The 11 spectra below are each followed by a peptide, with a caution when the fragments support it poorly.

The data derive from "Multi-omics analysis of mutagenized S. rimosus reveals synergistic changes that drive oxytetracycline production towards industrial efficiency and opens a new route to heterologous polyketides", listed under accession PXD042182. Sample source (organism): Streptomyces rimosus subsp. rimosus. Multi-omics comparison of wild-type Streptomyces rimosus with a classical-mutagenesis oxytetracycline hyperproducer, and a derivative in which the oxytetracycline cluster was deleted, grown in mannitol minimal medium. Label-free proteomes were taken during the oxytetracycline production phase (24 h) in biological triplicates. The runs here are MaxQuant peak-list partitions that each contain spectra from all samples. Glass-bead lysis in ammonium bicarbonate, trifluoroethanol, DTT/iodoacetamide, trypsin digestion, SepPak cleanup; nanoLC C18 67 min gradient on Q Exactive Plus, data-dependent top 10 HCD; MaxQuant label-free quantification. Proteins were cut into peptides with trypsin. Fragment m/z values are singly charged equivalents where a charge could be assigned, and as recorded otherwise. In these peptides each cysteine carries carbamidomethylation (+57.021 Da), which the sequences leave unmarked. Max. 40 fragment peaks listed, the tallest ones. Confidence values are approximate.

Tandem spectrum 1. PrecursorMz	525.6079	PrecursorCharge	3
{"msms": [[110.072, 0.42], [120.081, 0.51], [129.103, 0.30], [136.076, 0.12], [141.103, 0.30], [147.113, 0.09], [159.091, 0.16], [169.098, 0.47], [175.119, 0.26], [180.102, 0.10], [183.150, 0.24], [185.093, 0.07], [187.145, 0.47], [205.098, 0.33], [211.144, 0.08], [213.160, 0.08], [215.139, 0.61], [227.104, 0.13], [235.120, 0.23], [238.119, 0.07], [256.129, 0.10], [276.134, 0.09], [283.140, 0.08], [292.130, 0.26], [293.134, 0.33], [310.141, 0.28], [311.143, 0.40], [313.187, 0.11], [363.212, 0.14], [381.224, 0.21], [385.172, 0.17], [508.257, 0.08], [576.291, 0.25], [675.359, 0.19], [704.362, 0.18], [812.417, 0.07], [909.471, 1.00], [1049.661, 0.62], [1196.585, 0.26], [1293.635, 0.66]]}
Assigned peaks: 909.471: y7; 1293.635: y11; 169.098: b2; 110.072: H immonium; 141.103: a2; 175.119: y1; 1196.585: y10; 576.291: y4; 675.359: y5; 385.172: int(PSAE); 159.091: W immonium; 256.129: int(PSA); 812.417: y6; 238.119: int(PSA-H2O)
Proposed peptide: APLPSAEPHVSWQR (99%)
Matched intensity: 42% | Species: Streptomyces rimosus | Observed mass: 1573.802 Da

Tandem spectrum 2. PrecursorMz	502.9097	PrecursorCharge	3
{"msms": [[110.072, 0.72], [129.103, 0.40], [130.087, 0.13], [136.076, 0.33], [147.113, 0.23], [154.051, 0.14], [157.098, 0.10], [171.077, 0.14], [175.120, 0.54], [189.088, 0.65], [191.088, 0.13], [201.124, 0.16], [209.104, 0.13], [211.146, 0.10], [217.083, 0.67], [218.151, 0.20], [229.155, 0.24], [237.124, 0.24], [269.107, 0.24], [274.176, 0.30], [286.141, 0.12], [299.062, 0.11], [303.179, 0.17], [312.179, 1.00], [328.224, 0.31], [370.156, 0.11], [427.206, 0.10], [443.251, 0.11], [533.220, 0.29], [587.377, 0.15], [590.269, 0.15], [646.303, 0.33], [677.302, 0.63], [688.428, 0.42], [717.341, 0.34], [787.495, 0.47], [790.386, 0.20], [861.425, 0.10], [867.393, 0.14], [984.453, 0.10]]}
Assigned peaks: 312.179: y2; 110.072: H immonium; 677.302: y5; 175.120: y1; 717.341: b6; 646.303: b5; 136.076: Y immonium; 533.220: b4; 269.107: b2; 790.386: y6; 201.124: int(LS); 590.269: y4; 370.156: b3; 861.425: y7; 427.206: y3
Proposed peptide: HMTYLALSYDHR (99%)
Matched intensity: 47% | Species: Streptomyces rimosus | Observed mass: 1505.707 Da

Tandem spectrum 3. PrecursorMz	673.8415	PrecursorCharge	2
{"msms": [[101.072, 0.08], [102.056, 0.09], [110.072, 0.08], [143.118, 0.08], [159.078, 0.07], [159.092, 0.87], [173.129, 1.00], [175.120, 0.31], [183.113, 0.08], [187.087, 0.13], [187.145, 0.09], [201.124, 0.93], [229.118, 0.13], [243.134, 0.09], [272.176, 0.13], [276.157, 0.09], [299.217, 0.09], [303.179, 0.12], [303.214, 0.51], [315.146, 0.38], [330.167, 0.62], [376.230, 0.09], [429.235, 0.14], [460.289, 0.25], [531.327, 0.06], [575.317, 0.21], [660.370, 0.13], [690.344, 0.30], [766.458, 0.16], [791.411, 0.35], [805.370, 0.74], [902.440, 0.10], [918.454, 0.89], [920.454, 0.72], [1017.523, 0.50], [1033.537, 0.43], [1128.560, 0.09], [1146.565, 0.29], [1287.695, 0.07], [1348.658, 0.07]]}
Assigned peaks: 173.129: a2; 201.124: b2; 918.454: y8; 805.370: y7; 330.167: b3; 1017.523: y9; 175.120: y1; 690.344: y6; 1146.565: y10; 460.289: y4; 575.317: y5; 429.235: b4; 229.118: int(EV); 1128.560: y10-H2O; 102.056: E immonium; 243.134: int(LE); 183.113: b2-H2O
Proposed peptide: SLEVIDDDTLAR (99%)
Matched intensity: 58% | Species: Streptomyces rimosus | Observed mass: 1345.668 Da

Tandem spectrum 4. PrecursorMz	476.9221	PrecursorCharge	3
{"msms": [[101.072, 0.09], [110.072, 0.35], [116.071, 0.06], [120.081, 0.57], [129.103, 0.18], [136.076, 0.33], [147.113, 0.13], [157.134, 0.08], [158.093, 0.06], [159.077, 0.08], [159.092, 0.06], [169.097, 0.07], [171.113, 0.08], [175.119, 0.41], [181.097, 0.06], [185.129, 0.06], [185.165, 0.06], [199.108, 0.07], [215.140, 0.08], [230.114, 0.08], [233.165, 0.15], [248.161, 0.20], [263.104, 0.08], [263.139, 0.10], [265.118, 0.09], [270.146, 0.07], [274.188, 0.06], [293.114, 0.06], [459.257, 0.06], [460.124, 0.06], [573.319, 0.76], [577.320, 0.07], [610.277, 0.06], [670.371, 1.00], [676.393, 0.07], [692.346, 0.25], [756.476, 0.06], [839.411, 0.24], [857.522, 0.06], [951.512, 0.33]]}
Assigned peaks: 670.371: y6; 573.319: y5; 175.119: y1; 270.146: int(PTA); 158.093: y1-NH3
Proposed peptide: TSTSPTALPPAVMR (60%); none of these (40%)
Observed mass: 1427.744 Da

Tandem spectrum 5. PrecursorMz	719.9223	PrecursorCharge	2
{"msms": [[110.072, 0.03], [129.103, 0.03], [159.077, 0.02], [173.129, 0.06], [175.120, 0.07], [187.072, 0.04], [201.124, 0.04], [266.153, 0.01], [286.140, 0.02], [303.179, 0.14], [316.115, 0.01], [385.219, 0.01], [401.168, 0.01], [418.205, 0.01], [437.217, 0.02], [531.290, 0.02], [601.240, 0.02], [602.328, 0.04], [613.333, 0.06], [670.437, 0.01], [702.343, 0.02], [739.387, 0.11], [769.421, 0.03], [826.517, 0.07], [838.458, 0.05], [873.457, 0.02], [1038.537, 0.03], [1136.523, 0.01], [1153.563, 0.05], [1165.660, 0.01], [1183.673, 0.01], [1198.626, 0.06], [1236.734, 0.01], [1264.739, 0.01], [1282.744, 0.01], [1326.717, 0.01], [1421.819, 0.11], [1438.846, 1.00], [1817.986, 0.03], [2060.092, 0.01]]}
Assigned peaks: 1438.846: p; 826.517: y8; 175.120: y1; 613.333: b5; 769.421: b7; 1264.739: b12; 1282.744: y12; 1236.734: a12; 385.219: b3; 1165.660: b11; 1183.673: y11
Proposed peptide: RVEIDGVPVSLVR (90%)
Matched intensity: 56% | Species: Streptomyces rimosus | Observed mass: 1437.830 Da

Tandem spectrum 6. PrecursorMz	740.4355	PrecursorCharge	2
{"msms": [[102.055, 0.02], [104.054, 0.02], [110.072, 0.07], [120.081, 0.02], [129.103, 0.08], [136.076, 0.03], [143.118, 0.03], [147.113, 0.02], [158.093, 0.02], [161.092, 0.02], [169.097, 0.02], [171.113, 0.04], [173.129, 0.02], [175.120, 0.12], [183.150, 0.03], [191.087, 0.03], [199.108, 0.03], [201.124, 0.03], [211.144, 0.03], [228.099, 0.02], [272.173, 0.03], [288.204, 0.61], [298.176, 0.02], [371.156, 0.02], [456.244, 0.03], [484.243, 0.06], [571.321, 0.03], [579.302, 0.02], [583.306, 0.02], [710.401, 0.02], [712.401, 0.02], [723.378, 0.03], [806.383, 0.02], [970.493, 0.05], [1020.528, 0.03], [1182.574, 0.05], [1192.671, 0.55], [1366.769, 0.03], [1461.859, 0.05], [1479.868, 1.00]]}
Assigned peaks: 1479.868: p; 288.204: y2; 1192.671: b12; 175.120: y1; 211.144: b2; 571.321: y5; 183.150: a2; 158.093: y1-NH3; 710.401: y6-NH3; 169.097: int(PA)
Proposed peptide: LPATASVLRPADLR (90%)
Matched intensity: 72% | Species: Streptomyces rimosus | Observed mass: 1478.856 Da

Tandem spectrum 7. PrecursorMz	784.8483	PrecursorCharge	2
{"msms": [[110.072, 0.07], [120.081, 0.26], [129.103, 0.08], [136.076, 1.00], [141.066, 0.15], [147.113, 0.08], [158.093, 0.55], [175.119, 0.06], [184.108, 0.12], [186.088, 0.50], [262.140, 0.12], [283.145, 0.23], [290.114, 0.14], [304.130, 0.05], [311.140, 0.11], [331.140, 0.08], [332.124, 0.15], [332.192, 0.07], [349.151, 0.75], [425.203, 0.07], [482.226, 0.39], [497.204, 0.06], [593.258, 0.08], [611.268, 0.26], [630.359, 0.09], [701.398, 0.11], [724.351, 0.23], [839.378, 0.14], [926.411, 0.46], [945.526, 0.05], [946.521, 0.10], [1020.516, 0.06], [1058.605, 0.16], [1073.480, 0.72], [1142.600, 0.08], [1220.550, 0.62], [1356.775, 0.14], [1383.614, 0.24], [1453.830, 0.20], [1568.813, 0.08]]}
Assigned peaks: 136.076: Y immonium; 349.151: b3; 1073.480: y9; 1220.550: y10; 158.093: a2; 186.088: b2; 926.411: y8; 482.226: y4; 120.081: F immonium; 611.268: y5; 1383.614: y11; 283.145: int(YF-CO); 724.351: y6; 332.124: b3-NH3; 839.378: y7; 262.140: y2; 311.140: int(YF); 147.113: y1; 129.103: y1-H2O; 331.140: b3-H2O; 593.258: y5-H2O; 425.203: y3; 497.204: int(FFSD)
Proposed peptide: NAYFFSDIEGYDK (99%)
Matched intensity: 81% | Species: Streptomyces rimosus | Observed mass: 1567.682 Da

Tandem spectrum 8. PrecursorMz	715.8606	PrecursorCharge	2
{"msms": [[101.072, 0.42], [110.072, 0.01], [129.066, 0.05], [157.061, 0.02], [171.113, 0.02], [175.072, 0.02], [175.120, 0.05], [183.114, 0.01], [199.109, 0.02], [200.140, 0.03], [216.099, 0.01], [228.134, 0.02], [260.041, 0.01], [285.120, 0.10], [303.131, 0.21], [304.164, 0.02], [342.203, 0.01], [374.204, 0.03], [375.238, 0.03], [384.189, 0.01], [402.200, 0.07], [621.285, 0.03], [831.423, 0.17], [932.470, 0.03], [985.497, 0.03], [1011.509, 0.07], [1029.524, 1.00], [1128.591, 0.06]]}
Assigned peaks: 1029.524: y9; 101.072: Q immonium; 303.131: b3; 831.423: y7; 285.120: b3-H2O; 402.200: b4; 1011.509: y9-H2O; 1128.591: y10; 175.120: y1; 374.204: a4; 200.140: int(QV-CO); 621.285: y5; 932.470: y8; 171.113: int(PT-CO); 199.109: int(PT); 157.061: b2-H2O; 228.134: int(QV); 304.164: y2; 175.072: b2; 216.099: int(SQ); 384.189: b4-H2O
Proposed peptide: SSQVPTPLSTEER (99%)
Matched intensity: 94% | Species: Streptomyces rimosus | Observed mass: 1429.707 Da

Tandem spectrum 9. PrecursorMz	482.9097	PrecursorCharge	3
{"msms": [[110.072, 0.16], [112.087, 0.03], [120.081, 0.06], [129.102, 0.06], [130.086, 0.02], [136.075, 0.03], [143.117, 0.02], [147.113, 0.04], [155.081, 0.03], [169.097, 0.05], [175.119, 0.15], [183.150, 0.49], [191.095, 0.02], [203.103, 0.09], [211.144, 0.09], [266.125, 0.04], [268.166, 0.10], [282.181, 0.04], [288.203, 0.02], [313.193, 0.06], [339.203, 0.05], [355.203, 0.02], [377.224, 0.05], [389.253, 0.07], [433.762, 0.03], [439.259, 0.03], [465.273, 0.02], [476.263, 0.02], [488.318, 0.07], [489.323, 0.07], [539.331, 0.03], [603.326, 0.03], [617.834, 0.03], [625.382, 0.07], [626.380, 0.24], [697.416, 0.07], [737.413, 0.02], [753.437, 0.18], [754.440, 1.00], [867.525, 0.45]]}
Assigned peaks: 110.072: H immonium; 175.119: y1; 120.081: F immonium; 603.326: y5; 112.087: R-NH3 immonium; 539.331: y5-CH4SO
Proposed peptide: QAGFTTTHALPM(+15.99)R (50%); none of these (50%)
Observed mass: 1445.707 Da

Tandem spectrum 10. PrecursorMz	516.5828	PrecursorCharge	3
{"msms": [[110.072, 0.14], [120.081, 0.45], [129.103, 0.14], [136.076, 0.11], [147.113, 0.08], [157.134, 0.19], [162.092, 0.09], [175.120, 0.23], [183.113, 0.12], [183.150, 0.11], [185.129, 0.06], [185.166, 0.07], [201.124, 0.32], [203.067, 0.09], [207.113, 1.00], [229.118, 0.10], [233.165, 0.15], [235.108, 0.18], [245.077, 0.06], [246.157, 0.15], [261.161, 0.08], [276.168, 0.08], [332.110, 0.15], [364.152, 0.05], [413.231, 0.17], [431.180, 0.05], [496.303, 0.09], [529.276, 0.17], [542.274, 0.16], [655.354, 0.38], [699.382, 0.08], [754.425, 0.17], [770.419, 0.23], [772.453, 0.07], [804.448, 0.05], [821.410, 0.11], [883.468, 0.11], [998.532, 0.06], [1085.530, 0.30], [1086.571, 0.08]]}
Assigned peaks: 207.113: y3^2; 120.081: F immonium; 655.354: y5; 201.124: int(EV-CO); 1085.530: y9; 175.120: y1; 235.108: b2; 413.231: y3; 754.425: y6; 542.274: y4; 332.110: int(SDE); 110.072: H immonium; 883.468: y7; 229.118: int(EV); 203.067: int(SD); 276.168: y2; 245.077: int(DE); 364.152: b3; 431.180: int(EVSD)
Proposed peptide: SFEVSDEVLEHTR (99%)
Matched intensity: 65% | Species: Streptomyces rimosus | Observed mass: 1546.727 Da

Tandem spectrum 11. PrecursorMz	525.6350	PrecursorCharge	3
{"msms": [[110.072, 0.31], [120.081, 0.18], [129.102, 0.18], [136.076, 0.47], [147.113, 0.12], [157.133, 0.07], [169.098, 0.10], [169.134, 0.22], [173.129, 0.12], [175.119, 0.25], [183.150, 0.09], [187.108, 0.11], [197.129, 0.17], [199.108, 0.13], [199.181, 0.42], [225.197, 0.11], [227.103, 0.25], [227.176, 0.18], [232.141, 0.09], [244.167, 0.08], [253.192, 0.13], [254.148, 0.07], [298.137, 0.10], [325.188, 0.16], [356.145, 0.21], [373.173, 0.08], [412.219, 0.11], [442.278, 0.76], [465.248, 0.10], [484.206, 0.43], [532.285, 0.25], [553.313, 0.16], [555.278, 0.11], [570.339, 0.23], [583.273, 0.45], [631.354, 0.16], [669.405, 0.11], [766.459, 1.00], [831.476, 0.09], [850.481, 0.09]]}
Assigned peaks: 766.459: y7; 442.278: y4; 583.273: int(PEEQV); 484.206: int(PEEQ); 199.181: a2; 175.119: y1; 570.339: y5; 356.145: int(PEE); 227.176: b2; 325.188: int(QVP); 553.313: y5-NH3; 669.405: y6; 232.141: y2
Proposed peptide: IIPEEQVPVQPIGR (99%)
Matched intensity: 53% | Species: Streptomyces rimosus | Observed mass: 1573.883 Da